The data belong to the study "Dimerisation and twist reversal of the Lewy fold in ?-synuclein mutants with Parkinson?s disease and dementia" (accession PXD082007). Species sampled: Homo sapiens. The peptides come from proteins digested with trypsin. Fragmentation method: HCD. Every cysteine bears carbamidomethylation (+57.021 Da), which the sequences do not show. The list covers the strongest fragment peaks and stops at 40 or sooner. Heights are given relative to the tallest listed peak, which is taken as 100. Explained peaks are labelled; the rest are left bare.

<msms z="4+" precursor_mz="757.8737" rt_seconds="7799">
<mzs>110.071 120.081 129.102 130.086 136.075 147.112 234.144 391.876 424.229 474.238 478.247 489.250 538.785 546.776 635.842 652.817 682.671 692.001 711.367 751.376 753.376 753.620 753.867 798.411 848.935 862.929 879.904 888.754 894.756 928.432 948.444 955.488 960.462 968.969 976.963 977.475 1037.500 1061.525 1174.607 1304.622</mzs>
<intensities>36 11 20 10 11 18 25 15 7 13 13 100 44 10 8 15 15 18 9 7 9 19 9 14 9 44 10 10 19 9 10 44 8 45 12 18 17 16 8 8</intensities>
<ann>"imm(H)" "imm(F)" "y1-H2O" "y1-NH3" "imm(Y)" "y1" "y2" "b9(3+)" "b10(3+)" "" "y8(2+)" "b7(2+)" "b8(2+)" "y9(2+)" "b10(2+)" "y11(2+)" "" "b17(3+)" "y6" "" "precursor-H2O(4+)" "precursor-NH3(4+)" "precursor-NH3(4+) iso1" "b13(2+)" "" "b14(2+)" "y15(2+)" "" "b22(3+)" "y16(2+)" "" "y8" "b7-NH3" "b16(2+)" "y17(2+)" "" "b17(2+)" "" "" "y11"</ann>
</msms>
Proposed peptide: IWRRSYDVPPPPMEPDHPFYSNISK (firm, 99%)
Calculated mass: 3027.4701 Da; Share of listed intensity explained: 86%; Cleavages seen: 12 of 24; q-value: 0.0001